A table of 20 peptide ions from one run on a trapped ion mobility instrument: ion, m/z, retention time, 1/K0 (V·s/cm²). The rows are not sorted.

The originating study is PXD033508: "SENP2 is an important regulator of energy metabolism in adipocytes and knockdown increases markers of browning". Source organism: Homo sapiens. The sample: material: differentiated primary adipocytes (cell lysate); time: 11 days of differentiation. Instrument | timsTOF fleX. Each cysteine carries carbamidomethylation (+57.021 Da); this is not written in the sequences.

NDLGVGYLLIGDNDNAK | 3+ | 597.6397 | 54.0 min | 0.875
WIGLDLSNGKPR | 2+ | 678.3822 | 35.5 min | 1.022
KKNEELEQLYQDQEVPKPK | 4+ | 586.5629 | 20.8 min | 0.852
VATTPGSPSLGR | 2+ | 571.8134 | 7.3 min | 0.857
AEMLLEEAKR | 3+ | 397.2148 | 15.8 min | 0.711
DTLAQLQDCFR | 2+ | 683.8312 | 44.9 min | 0.944
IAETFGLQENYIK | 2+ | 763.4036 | 41.1 min | 1.005
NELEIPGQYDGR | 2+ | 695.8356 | 28.0 min | 0.955
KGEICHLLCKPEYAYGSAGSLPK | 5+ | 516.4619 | 28.8 min | 0.840
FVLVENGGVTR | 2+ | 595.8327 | 27.1 min | 0.880
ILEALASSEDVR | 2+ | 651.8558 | 29.0 min | 0.939
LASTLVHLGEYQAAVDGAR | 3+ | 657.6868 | 39.8 min | 0.938
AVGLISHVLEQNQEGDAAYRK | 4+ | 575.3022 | 32.8 min | 0.821
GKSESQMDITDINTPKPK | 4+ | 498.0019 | 14.1 min | 0.795
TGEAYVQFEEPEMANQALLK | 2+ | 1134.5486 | 50.6 min | 1.208
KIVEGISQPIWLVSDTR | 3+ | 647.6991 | 48.9 min | 0.830
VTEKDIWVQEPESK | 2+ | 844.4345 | 21.4 min | 1.044
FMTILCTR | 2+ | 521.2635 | 37.5 min | 0.841
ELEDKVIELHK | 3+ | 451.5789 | 15.4 min | 0.713
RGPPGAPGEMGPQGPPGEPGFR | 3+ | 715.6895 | 22.8 min | 0.849